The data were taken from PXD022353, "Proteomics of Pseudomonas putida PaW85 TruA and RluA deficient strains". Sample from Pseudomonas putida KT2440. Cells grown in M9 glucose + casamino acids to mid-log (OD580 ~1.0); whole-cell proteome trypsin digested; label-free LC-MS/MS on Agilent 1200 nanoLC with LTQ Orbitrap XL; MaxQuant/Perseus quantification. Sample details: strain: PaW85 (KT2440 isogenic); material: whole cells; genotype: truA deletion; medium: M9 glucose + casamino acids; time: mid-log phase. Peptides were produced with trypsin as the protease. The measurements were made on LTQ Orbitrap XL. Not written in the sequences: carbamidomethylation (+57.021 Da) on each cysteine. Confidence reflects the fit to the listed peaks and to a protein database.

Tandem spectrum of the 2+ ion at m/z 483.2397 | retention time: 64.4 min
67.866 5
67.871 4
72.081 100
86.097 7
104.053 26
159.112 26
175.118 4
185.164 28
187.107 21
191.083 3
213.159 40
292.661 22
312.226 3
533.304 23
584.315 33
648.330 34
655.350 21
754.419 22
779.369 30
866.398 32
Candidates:
1) VSMDSSAIR: 99%
Modifications: none
Elemental formula: C38H68N12O15S
Precursor error: +0.1 ppm
Cleavages seen: 5 of 8
Taxon: Pseudomonas putida
Order not shown by the fragments: S5-I8
Explained peaks:
67.866 5 unassigned
67.871 4 unassigned
72.081 100 Imm-V
86.097 7 Imm-L/I
104.053 26 Imm-M
159.112 26 a2
175.118 4 y1
185.164 28 unassigned
187.107 21 b2
191.083 3 unassigned
213.159 40 unassigned
292.661 22 unassigned
312.226 3 unassigned
533.304 23 y5
584.315 33 unassigned
648.330 34 y6
655.350 21 unassigned
754.419 22 unassigned
779.369 30 y7
866.398 32 y8
Likely also present: VLVAPPQSR (2+, m/z 483.79): b2 213.159, b3 312.226, y5 584.315, y6 655.350, y7 754.419